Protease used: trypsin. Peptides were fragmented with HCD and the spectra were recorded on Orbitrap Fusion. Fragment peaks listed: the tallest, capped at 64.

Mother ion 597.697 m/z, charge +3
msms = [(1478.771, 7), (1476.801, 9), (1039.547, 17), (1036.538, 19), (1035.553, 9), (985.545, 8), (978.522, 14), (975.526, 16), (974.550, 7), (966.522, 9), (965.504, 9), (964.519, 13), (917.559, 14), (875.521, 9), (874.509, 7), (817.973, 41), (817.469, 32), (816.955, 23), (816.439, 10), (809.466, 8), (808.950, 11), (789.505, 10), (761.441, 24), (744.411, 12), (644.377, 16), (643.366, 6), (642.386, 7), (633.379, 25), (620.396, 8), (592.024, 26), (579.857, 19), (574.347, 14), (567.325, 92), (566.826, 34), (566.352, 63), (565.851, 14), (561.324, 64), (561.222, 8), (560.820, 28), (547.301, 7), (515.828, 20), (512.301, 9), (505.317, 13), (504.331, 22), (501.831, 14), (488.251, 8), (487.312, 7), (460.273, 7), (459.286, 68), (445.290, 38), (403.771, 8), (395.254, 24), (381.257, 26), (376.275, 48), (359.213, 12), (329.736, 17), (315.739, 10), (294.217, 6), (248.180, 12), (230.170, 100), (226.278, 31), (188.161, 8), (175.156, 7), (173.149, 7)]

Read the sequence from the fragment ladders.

The precursor is at m/z 597.697, its charge is 3+, and its neutral mass is 1790.069 Da.

With water plus a proton (19.018) as the starting point, the y ladder from the C-terminus reads:
y1 376.275: +357.257 = K(+229.16)
y2 504.331: +128.056 = Q
y3 633.379: +129.048 = E
y4 761.441: +128.062 = Q
y5 874.509: +113.068 = L/I
The whole peptide (MH+) lies 916.57 above the last y ion, matching unidentified residues

The b-ion series, read from the N-terminus, with a start of 1.007 (one proton):
b ion 789.505: +788.498 = unidentified residues
b ion 917.559: +128.054 = Q

Combined: [788.498]QLQEQK[TMT6plex]. These steps give only the mass of each gap. Any L could be I.

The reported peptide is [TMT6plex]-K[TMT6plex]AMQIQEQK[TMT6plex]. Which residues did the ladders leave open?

788.498: [TMT6plex]-K[TMT6plex]AM, 788.498 by calculation
Its calculated mass is 1790.069 Da, and the precursor gives 1790.069.

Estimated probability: 99%
Assigned peaks:
y1: 376.275
y2: 504.331
y3: 633.379
y4: 761.441
y5: 874.509
b1^2: 294.217
b2^2: 329.736
b3: 789.505
b3^2: 395.254
b4: 917.559
b4^2: 459.286
b5^2: 515.828
b6^2: 579.857
b7^2: 644.377
y2-17: 487.312
y4-17: 744.411
y6-17: 985.545
precursor-17^3: 592.024
whole tag: 230.170